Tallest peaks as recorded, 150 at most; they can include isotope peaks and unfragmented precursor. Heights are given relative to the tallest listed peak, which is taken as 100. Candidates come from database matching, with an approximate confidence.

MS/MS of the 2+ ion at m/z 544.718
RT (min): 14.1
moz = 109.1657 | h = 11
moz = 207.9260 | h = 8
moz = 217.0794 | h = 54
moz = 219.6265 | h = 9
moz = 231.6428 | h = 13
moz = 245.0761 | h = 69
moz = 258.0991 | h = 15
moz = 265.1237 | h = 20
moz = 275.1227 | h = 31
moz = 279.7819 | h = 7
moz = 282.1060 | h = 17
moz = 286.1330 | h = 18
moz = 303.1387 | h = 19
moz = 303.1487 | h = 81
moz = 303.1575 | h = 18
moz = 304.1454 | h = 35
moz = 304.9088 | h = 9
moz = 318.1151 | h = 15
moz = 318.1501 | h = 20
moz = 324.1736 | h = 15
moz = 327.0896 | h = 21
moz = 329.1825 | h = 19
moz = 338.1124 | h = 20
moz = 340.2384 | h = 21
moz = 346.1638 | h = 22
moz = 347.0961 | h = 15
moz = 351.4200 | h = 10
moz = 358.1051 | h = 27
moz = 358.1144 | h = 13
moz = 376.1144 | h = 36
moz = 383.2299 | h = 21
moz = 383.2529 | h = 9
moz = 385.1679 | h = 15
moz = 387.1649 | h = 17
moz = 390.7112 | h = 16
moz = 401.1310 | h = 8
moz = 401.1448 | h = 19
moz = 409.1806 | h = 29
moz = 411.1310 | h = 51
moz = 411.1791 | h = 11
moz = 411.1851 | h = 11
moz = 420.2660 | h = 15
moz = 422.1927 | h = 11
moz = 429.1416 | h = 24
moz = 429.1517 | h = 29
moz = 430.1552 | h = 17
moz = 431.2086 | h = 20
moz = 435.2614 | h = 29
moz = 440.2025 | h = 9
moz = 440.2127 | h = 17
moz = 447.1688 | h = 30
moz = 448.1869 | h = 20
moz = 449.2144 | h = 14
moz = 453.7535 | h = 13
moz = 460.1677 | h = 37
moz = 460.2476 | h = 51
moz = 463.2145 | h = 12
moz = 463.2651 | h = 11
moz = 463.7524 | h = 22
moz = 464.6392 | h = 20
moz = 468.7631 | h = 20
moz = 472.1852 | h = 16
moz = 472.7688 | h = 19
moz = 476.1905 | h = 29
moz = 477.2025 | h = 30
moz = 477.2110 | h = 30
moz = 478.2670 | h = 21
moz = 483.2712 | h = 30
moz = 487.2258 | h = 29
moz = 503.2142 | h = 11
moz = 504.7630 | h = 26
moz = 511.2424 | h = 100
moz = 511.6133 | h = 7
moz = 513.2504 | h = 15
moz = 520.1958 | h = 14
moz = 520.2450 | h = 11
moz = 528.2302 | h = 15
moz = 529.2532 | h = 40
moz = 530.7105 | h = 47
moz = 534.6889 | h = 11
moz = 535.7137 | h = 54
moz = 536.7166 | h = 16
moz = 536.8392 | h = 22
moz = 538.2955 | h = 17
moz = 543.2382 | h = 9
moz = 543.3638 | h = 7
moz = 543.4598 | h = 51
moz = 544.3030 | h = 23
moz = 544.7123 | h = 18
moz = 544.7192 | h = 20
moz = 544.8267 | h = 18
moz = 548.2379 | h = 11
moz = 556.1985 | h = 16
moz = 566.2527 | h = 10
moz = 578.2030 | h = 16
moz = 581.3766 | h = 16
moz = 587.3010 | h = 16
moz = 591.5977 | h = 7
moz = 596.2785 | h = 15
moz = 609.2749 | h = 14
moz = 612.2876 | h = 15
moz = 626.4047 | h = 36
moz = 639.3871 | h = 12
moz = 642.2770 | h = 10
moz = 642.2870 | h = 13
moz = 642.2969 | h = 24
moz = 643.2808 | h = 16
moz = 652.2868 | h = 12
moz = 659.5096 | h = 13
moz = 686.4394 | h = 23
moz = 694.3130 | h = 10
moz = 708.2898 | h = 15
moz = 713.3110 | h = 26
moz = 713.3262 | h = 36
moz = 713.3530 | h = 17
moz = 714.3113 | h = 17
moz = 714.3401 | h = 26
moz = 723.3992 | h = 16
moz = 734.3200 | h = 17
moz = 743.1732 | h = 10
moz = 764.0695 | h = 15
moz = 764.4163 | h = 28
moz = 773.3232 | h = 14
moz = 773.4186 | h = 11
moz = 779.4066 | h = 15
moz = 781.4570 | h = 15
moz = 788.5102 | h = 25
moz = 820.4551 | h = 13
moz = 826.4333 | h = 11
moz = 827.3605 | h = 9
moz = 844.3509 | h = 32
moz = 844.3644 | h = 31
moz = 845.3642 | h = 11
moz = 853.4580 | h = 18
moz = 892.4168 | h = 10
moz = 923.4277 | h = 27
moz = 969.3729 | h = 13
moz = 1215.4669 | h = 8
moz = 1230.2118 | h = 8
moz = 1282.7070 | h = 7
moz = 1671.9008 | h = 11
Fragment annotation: 511.24 (y4), 303.15 (y2), 245.08 (b2), 217.08 (a2), 535.71 (prec-H2O++), 376.11 (b3), 713.33 (y6), 844.36 (y7), 358.11 (b3-H2O), 429.14 (b4-H2O), 346.16 (int AHH), 544.72 (prec++), 440.21 (y3), 578.20 (b5), 318.12 (int DMA), 642.29 (y5), 845.36 (y7 M+1), 411.19 (int AMAH)
Putative IDs:
1. EDMAMAHHF (99%)
PTMs: none | Chemical formula: C46H65N13O14S2 | Explained intensity: 22% | Backbone bonds with an ion: 6 of 8 | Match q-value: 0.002 | Protein: Protein CBFA2T3 (Cbfa2t3, O54972) | Protein positions: 322-330 | Taxon: Mus musculus | Neutral mass: 1087.421 Da

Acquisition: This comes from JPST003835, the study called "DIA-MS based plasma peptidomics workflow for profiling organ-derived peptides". Sample species: Mus musculus. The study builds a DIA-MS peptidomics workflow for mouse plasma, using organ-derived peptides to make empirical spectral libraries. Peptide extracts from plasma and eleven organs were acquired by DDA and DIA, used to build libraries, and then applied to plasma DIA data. A protease was not used on the sample before the peptides were measured. For these measurements the instrument was timsTOF HT.